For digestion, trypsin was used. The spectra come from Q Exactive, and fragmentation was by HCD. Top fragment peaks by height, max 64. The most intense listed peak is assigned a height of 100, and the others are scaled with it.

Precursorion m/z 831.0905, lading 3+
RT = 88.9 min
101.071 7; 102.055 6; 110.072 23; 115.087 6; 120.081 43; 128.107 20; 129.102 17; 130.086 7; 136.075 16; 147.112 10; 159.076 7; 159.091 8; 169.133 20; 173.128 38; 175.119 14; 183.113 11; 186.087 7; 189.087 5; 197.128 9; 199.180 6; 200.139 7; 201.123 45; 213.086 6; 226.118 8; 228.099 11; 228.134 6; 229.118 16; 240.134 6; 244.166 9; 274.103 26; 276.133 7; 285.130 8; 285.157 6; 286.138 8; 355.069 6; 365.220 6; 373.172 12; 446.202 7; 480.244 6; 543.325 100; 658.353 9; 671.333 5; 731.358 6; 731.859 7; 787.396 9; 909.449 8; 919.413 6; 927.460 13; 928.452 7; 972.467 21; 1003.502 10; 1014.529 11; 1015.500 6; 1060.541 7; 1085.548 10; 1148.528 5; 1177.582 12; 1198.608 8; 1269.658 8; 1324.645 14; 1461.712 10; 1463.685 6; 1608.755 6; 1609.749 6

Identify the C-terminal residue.
It is arginine (R).

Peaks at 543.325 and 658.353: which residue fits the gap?
It works out to 115.028, which fits aspartate (D) (residue mass 115.027).

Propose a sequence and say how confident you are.
#1 VTGDLGQVLFHFYNLEDPASIR: secure, 99%

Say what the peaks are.
101.07 -> imm. Q | 102.06 -> imm. E | 110.07 -> imm. H | 120.08 -> imm. F | 136.08 -> imm. Y | 159.08 -> int(TG) | 173.13 -> a2 | 175.12 -> y1 | 183.11 -> b2-18 | 186.09 -> int(GQ) | 200.14 -> int(QV-28) | 201.12 -> b2 | 213.09 -> int(DP) | 228.13 -> int(QV) | 229.12 -> int(DL) | 240.13 -> b3-18 | 274.10 -> int(TGD) | 285.16 -> int(GQV) | 286.14 -> int(GDL) | 373.17 -> b4 | 543.33 -> y5 | 658.35 -> y6 | 671.33 -> b7 | 731.36 -> y12^2+ | 731.86 -> y12^2+ 13C | 787.40 -> y7 | 1003.50 -> y17^2+ | 1014.53 -> y9 | 1177.58 -> y10 | 1324.65 -> y11 | 1461.71 -> y12 | 1608.76 -> y13 | 1609.75 -> y13 13C

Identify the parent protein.
NADH dehydrogenase [ubiquinone] 1 alpha subcomplex subunit 9, mitochondrial (CG6020-RA, A0A024E3A5), residues 106 to 127; number of other genes with the same peptide: 1.

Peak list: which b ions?
b2, b4 and b7.